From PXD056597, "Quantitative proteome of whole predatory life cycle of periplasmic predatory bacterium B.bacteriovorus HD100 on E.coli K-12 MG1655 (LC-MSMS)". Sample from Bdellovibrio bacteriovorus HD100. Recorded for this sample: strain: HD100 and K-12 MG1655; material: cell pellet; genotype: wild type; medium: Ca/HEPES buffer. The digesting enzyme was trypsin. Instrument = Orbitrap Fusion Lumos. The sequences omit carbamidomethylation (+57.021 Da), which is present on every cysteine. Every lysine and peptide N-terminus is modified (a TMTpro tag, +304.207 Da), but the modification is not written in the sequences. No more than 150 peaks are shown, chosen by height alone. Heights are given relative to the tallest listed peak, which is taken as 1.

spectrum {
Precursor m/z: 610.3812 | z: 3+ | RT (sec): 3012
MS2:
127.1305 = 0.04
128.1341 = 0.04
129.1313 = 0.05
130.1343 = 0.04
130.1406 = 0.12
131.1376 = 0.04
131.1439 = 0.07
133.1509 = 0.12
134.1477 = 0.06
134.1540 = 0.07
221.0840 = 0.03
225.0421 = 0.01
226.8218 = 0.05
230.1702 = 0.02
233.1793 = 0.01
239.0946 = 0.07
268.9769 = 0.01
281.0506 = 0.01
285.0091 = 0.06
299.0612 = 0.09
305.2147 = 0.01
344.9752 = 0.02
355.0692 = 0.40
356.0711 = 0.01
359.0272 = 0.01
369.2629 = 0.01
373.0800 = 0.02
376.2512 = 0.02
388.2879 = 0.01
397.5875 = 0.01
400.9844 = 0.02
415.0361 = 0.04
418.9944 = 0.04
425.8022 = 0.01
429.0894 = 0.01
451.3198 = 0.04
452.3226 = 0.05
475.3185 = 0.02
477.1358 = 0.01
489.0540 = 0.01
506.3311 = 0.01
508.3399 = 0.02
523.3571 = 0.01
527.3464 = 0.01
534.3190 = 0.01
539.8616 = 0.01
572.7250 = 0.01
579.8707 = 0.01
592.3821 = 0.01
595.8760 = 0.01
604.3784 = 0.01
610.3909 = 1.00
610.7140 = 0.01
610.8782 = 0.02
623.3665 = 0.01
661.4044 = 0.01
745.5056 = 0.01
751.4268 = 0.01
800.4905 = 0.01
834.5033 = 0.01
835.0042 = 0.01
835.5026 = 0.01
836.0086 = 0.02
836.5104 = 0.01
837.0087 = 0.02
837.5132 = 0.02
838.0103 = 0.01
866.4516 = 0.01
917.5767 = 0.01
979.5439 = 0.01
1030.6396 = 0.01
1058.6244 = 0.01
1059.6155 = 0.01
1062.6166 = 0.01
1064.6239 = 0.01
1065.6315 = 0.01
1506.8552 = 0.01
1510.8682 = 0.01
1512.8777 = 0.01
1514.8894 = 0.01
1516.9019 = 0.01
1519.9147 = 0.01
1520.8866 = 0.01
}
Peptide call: KIIDQDGK
Reliability: 0.90
Modified residues: only the fixed ones
Precursor mass error: -1.2 ppm
Share of listed intensity explained: 25%
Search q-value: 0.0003
Protein match: Penicillin-binding protein (Bd2460, Q6MKD9)
Location: 493-500
Protein's organism: Bdellovibrio bacteriovorus
Fragment assignments:
127.1305  reporter ion
128.1341  reporter ion
129.1313  reporter ion
130.1343  reporter ion
130.1406  reporter ion
131.1376  reporter ion
131.1439  reporter ion
133.1509  reporter ion
134.1477  reporter ion
134.1540  reporter ion
305.2147  whole tag
369.2629  b1++
425.8022  b2++
451.3198  y1
508.3399  y2
539.8616  b4++
604.3784  precursor-H2O+++
623.3665  y3
661.4044  b6++
751.4268  y4
866.4516  y5
979.5439  y6